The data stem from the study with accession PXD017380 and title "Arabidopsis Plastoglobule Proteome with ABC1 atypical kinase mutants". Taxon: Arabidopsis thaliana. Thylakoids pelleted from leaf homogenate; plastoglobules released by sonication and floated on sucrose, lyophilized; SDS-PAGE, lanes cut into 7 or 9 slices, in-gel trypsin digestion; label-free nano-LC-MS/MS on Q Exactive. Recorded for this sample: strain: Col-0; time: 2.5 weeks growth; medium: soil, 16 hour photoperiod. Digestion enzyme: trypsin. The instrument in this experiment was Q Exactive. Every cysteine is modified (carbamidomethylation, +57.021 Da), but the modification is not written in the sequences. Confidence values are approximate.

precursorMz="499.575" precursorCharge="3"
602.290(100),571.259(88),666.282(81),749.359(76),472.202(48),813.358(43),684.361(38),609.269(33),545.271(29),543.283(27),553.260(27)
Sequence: SPTGEVIFGGETM(+15.99)R (0.90)
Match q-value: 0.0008
Taxon: Arabidopsis thaliana
Observed mass: 1495.703 Da
Stretches of unproven order: S1-E5, V6-I7, G10-R14
Interpreted peaks: 602.290 is y6-CH4SO; 666.282 is y6; 749.359 is y7-CH4SO; 472.202 is b5; 813.358 is y7; 684.361 is b7; 609.269 is y5; 545.271 is y5-CH4SO; 553.260 is b6-H2O